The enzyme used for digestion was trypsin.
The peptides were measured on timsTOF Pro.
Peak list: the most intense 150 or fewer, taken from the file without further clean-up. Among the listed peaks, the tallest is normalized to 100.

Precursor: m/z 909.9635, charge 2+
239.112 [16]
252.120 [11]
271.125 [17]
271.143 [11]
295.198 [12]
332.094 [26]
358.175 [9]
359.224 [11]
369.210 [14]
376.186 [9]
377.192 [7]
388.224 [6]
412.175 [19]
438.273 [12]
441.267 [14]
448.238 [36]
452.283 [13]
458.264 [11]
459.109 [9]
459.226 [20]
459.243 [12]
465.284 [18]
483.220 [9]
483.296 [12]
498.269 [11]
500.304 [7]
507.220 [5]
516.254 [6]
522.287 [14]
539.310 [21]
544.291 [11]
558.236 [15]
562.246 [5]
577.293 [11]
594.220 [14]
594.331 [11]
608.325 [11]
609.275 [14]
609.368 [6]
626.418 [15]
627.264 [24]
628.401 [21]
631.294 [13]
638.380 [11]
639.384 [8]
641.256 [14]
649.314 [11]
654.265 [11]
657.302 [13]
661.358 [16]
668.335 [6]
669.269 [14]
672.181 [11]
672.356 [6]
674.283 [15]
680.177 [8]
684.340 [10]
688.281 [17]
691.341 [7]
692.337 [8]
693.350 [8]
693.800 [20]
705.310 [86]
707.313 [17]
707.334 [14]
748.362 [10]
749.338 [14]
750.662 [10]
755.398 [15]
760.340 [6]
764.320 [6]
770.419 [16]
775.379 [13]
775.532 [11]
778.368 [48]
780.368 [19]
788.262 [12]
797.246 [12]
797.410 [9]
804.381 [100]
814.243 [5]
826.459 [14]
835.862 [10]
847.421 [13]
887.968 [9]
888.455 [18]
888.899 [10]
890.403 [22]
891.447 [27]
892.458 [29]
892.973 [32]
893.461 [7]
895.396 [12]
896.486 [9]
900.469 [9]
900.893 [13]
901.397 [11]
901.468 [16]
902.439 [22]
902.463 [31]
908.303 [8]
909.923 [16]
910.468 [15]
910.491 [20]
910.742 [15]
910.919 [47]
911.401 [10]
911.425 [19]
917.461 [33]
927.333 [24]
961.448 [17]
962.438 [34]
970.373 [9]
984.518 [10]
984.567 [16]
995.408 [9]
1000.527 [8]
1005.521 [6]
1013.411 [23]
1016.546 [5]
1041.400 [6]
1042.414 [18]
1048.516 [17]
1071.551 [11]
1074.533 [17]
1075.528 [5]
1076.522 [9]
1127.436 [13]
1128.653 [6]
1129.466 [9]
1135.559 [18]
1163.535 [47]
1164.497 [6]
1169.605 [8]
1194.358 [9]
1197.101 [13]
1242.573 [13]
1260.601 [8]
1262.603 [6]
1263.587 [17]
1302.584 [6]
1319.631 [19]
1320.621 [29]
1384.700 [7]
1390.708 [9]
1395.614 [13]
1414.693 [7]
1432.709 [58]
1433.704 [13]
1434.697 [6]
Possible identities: {"SISVLGVDMLVTDNNNK": "90%"}
PTMs: none
Elemental formula: C76H131N21O28S
Mass error: -3.8 ppm
Intensity explained: 25%
Bond coverage: 8 of 16
Observed mass: 1817.912 Da
Peak identities: 358.175 is y3-NH3 | 369.210 is b4-H2O | 459.226 is VDML internal | 459.243 is y8^2+ | 500.304 is b5 | 516.254 is y9-NH3^2+ | 539.310 is b6-H2O | 638.380 is b7-H2O | 639.384 is b7-H2O M+1 | 688.281 is y6-NH3 | 705.310 is y6 | 804.381 is y7 | 901.468 is parent-NH3^2+ | 902.463 is b9 | 917.461 is y8 | 1048.516 is y9 | 1163.535 is y10 | 1262.603 is y11 | 1302.584 is y12-NH3 | 1319.631 is y12 | 1414.693 is y13-H2O | 1432.709 is y13 | 1433.704 is y13 M+1 | 1434.697 is y13 M+2